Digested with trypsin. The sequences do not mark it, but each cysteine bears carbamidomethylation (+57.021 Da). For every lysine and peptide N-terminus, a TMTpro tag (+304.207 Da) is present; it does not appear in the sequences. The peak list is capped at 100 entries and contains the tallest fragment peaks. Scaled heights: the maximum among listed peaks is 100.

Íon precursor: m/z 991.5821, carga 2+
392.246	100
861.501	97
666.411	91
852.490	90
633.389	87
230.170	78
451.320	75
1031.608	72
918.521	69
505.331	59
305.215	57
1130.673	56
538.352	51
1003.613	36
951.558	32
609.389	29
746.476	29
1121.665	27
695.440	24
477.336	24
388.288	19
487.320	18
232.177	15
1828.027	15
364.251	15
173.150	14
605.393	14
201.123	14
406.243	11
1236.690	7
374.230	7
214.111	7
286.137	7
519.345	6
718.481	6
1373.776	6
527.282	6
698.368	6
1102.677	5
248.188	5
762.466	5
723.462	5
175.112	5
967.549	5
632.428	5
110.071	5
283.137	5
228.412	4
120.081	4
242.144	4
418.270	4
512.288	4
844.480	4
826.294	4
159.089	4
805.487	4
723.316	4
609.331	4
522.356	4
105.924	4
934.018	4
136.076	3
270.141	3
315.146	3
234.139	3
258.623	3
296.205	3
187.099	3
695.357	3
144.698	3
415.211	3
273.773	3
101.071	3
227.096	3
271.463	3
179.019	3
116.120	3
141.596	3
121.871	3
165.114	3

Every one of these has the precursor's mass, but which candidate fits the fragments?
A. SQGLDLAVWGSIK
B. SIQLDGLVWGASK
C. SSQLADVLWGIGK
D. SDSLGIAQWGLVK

B, sequence SIQLDGLVWGASK. The number of matched b and y ions is 3 for A, 17 for B, 2 for C and 2 for D.

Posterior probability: 0.99
Peak identities:
- 101.071: imm Q
- 286.137: int(LDG)
- 305.215: intact tag
- 315.146: int(WGA)
- 364.251: a1
- 392.246: b1
- 451.320: y1
- 477.336: a2
- 487.320: b2-H2O
- 505.331: b2
- 538.352: y2
- 605.393: a3
- 609.389: y3
- 633.389: b3
- 666.411: y4
- 718.481: a4
- 746.476: b4
- 844.480: b5-NH3
- 852.490: y5
- 861.501: b5
- 918.521: b6
- 951.558: y6
- 1003.613: a7
- 1031.608: b7
- 1102.677: a8
- 1121.665: y8
- 1130.673: b8
- 1236.690: y9
- 1373.776: b10